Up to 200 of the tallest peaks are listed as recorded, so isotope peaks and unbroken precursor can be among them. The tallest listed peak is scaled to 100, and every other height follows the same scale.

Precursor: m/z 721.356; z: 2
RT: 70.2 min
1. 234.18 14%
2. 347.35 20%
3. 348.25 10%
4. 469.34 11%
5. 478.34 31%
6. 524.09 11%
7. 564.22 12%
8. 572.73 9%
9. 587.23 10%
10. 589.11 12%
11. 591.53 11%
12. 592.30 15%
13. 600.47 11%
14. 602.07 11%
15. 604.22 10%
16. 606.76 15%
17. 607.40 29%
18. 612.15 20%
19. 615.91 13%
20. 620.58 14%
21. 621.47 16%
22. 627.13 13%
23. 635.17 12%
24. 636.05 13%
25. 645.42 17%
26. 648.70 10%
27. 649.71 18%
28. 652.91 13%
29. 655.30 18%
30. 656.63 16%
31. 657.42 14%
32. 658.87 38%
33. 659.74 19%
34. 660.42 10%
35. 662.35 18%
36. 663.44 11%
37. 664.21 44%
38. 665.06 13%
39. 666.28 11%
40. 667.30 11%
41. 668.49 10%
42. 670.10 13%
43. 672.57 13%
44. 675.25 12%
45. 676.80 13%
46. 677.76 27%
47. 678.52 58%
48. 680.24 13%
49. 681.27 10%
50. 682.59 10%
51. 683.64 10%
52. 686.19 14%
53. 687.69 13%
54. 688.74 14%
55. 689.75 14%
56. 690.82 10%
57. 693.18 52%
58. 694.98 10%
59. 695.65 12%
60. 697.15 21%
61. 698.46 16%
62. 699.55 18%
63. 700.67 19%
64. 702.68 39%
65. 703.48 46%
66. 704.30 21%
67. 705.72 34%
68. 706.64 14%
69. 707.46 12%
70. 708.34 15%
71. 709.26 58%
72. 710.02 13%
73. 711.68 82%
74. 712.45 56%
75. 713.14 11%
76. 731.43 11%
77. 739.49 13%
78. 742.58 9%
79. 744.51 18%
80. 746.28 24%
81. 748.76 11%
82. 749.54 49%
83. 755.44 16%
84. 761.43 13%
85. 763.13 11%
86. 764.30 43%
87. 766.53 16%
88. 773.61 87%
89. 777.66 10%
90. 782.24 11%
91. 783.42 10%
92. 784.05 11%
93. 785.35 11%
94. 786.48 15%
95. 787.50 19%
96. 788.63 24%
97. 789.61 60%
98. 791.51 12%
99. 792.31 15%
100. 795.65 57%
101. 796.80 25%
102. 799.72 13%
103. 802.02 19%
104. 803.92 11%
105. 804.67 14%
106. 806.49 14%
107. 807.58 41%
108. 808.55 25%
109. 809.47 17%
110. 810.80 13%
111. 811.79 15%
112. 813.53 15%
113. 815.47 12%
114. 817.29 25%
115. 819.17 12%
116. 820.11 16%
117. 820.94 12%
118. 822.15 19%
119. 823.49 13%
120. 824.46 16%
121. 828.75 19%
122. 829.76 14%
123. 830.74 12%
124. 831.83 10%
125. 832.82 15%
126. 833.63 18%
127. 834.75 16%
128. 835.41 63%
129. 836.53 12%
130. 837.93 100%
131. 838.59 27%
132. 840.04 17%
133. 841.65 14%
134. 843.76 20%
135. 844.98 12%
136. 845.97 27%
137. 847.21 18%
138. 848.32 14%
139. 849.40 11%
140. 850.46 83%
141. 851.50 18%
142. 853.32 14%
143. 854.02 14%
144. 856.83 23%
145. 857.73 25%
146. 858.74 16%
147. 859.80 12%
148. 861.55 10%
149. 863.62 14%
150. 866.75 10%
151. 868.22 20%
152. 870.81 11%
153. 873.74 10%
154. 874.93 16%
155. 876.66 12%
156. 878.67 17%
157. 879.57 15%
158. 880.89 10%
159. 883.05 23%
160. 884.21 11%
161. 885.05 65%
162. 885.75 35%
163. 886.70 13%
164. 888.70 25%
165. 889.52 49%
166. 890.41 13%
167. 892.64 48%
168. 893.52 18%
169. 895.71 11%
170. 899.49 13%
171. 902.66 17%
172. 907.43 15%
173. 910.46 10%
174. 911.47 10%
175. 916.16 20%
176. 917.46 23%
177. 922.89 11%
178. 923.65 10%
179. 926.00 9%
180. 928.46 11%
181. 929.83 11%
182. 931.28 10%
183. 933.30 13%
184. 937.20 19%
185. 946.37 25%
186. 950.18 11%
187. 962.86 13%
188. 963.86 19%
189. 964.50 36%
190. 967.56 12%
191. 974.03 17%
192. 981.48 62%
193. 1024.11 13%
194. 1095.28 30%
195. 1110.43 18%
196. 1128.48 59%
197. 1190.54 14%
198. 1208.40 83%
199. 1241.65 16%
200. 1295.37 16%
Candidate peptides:
#1 AEIFMTAAEMISK - 99%
PTMs: none | Elemental formula: C63H104N14O20S2 | Explained intensity: 18% | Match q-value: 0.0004 | Neutral mass: 1440.697 Da | Order taken from the database: A1-E2, S12-K13
Labelled peaks: 234.18: y2; 347.35: y3; 478.34: y4; 592.30: b5; 607.40: y5; 678.52: y6; 693.18: b6; 749.54: y7; 764.30: b7; 835.41: b8; 836.53: b8 isotope; 850.46: y8; 851.50: y8 isotope; 964.50: b9; 981.48: y9; 1128.48: y10; 1208.40: b11; 1241.65: y11

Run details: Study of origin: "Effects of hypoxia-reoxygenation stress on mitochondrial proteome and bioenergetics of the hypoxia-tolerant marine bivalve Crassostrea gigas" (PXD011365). Material from Magallana gigas was analysed. Sample conditions: material: gill mitochondria. Proteins were cut into peptides with trypsin. For these spectra the fragmentation method was CID. Expect fragment mass errors of up to 0.5 m/z.